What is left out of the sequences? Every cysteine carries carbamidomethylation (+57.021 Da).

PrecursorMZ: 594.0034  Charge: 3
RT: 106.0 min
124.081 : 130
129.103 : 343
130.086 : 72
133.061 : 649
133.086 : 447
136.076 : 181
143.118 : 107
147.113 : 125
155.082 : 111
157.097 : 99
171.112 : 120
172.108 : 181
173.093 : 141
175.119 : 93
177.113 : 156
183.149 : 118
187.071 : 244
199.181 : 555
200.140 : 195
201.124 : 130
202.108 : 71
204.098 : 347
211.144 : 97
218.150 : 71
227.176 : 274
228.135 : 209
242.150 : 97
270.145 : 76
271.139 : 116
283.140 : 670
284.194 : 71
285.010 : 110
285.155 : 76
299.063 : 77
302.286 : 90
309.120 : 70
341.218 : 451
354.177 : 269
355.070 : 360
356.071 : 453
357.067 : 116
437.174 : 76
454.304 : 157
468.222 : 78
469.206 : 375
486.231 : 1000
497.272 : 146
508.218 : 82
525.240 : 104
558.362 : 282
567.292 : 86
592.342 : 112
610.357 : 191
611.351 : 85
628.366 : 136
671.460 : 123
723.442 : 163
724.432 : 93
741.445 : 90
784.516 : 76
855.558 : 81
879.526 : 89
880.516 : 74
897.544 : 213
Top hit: IINISSIVGLIGNPGQAN
Confidence: 0.99
Chemical formula: C78H134N22O25
Error: -0.4 ppm
Bonds covered: 9 of 17
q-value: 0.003
Source protein: 3-oxoacyl-[acyl-carrier-protein] reductase (Esi_0002_0211, D7FQ82)
Residues: 182-199
Species: Ectocarpus siliculosus
Observed mass: 1778.988 Da
Termini: one end was not made by the enzyme
Residues the ladder does not order: V8-G9, L10-N13, P14-Q16
Peak identities: {"129.103": "int VG-CO", "133.061": "y1", "143.118": "int GL-CO", "155.082": "int PG", "157.097": "int VG", "171.112": "int GL", "187.071": "y2-NH3", "199.181": "a2", "200.140": "int IN-CO", "201.124": "int IS", "204.098": "y2", "227.176": "b2", "228.135": "int IN", "283.140": "int PGQ", "285.155": "int IGN", "341.218": "b3", "354.177": "int PGQA", "454.304": "b4", "469.206": "y5-NH3", "486.231": "y5", "610.357": "b6-H2O", "628.366": "b6", "723.442": "b7-H2O", "724.432": "b7-NH3", "741.445": "b7", "879.526": "b9-H2O", "880.516": "b9-NH3", "897.544": "b9"}

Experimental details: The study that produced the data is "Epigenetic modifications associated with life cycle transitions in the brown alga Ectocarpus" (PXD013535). Biological source: Ectocarpus siliculosus. Experimental condition: strain: Ec32; material: histones from isolated nuclei; extract: acid-extracted histones, SDS-PAGE gel band, protease digest. The digesting enzyme was trypsin. Fragmentation was carried out by HCD, with Q Exactive HF-X as the instrument.